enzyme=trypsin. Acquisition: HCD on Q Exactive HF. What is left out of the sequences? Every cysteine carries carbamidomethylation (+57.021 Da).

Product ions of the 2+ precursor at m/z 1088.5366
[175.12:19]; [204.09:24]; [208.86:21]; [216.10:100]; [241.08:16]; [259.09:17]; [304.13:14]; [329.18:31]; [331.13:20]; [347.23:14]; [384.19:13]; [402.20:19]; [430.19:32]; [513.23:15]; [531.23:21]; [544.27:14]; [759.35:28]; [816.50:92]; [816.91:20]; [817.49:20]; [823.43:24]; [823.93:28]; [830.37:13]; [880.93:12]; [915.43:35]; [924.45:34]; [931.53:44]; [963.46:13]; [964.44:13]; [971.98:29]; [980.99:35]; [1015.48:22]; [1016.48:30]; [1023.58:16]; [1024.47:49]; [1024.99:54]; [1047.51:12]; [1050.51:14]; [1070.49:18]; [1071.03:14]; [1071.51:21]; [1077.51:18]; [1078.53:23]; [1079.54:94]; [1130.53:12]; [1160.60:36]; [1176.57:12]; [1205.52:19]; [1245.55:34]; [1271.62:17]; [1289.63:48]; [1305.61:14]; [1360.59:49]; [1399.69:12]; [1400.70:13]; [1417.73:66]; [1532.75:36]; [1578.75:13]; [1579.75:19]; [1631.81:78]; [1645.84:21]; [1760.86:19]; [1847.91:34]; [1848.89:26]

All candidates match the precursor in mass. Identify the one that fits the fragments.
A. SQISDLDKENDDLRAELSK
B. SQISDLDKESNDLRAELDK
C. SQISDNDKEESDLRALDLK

Result: A, SQISDLDKENDDLRAELSK. Matched b and y ions per candidate: 25 for A, 17 for B and 11 for C.

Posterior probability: 99%
Explained peaks: [(347.23, "y3 +LSK"), (816.50, "y7"), (931.53, "y8 +D"), (1160.60, "y10 +ND"), (1289.63, "y11 +E"), (1417.73, "y12 +K"), (1532.75, "y13 +D"), (1645.84, "y14 +L"), (823.43, "y14++"), (1760.86, "y15 +D"), (880.93, "y15++"), (1847.91, "y16 +S"), (924.45, "y16++"), (980.99, "y17++ +I"), (216.10, "b2 +SQ"), (329.18, "b3 +I"), (531.23, "b5 +SD"), (759.35, "b7 +LD"), (1016.48, "b9 +KE"), (1130.53, "b10 +N"), (1245.55, "b11 +D"), (1360.59, "b12 +D"), (915.43, "b16++"), (971.98, "b17++ +L"), (1015.48, "b18++ +S"), (1271.62, "y11-H2O"), (1399.69, "y12-H2O"), (1400.70, "y12-NH3"), (513.23, "b5-H2O"), (963.46, "b17-NH3++"), (1079.54, "prec-H2O++"), (823.93, "y14++ isotope")]